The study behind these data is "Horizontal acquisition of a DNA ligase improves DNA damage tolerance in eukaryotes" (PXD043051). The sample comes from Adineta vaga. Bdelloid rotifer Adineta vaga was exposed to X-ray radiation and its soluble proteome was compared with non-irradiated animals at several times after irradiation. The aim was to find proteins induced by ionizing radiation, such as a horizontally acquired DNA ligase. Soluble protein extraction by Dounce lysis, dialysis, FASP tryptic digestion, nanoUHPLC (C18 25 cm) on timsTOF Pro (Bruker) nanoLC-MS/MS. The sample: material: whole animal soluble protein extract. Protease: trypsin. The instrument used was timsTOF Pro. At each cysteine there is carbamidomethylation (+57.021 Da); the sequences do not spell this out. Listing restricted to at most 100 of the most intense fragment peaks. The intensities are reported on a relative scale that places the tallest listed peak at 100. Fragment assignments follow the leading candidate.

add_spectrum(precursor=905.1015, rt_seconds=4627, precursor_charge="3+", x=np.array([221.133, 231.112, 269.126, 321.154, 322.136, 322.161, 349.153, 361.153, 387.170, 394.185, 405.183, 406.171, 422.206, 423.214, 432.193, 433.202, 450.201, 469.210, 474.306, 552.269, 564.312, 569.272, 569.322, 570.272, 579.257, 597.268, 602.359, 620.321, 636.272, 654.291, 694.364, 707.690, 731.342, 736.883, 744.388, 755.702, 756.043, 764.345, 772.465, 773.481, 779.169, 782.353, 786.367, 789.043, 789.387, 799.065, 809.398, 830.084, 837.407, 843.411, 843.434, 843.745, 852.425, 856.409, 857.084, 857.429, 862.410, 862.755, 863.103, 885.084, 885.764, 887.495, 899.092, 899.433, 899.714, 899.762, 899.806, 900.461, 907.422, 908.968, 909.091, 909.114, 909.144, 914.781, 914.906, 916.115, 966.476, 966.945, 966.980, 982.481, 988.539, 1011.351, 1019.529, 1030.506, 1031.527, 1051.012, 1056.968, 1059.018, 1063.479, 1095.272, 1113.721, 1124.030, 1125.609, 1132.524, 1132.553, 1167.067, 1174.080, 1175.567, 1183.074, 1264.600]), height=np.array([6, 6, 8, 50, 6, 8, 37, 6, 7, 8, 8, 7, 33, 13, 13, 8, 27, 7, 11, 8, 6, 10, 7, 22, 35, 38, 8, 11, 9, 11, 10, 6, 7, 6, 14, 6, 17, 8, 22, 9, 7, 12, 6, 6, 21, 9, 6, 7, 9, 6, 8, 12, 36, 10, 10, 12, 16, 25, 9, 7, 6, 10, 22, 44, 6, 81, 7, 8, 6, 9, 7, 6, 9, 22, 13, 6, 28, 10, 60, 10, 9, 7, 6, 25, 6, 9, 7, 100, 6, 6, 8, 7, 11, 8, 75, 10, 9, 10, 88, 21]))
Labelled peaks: 321.154 a4; 349.153 b4; 422.206 a5; 432.193 b5-H2O; 450.201 b5; 469.210 int. GYTF; 474.306 y4; 569.272 a6; 579.257 b6-H2O; 597.268 b6; 602.359 y5; 620.321 y11(2+); 636.272 b7-H2O; 654.291 b7; 744.388 y13(2+); 764.345 b8-H2O; 772.465 y7; 782.353 b8; 843.411 y15-H2O(2+); 852.425 y15(2+); 862.410 y23(3+); 887.495 y8; 899.092 precursor-H2O(3+); 899.433 precursor-NH3(3+); 899.762 precursor-NH3(3+) isotope; 900.461 y16-NH3(2+); 908.968 y16(2+); 966.476 y17(2+); 966.980 y17(2+) isotope; 988.539 y9; 1030.506 y18(2+); 1059.018 y19(2+); 1124.030 y20-NH3(2+); 1125.609 y10; 1132.553 y20(2+); 1174.080 y21-H2O(2+); 1183.074 y21(2+); 1264.600 y22(2+)
Peptide candidates:
  GAGYTFGQDISETFNHTN[Deamidated]GLQLVSR, 50%
  GAGYTFGQDISETFNHTN[Deamidated]GIQLVSR, 50%
These differ only by I and L, which have the same mass.
Measured neutral mass: 2712.283 Da